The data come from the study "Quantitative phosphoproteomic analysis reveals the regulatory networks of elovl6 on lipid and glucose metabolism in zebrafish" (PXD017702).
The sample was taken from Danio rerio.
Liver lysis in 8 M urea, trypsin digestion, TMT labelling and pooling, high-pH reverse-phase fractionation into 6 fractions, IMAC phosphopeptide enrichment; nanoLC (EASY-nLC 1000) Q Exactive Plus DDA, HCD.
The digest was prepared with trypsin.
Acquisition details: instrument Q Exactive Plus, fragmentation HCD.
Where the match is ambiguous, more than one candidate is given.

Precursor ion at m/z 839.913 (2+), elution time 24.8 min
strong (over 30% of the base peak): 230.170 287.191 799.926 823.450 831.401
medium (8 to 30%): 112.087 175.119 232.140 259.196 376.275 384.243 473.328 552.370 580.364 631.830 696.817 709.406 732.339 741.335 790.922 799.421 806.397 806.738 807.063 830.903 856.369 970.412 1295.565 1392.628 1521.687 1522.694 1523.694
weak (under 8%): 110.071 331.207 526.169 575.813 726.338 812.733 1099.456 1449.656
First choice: [TMT6plex]-GPPVENPY[Phospho]ANVGR
Assignment confidence: 99%
Also possible: none found
Modified residues: a TMT 6/10/11-plex tag on the N-terminus and phosphorylation on Y8 | Molecular formula: C68[13C]4H113N19[15N]O24P | Matched intensity: 64% | Bonds covered: 8 of 12 | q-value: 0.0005 | From protein: SH3 and multiple ankyrin repeat domains protein 3 isoform X1 (shank3b, A0AC58J9H9) | Residues: 952-964 | Organism: Danio rerio | Measured neutral mass: 1677.811 Da
Matched peaks:
- 175.119: y(1)
- 232.140: y(2)
- 331.207: y(3)
- 856.369: y(7)
- 970.412: y(8)
- 1099.456: y(9)
- 1295.565: y(11)
- 1392.628: y(12)
- 696.817: y(12)^2
- 287.191: b(1)
- 384.243: b(2)
- 580.364: b(4)
- 709.406: b(5)
- 823.450: b(6)
- 259.196: a(1)
- 552.370: a(4)
- 790.922: p-H3PO4^2
- 830.903: p-H2O^2
- 831.401: p-NH3^2
- 526.169: NPY[Phospho]A internal
- 112.087: imm(R-NH3)
- 230.170: tag ion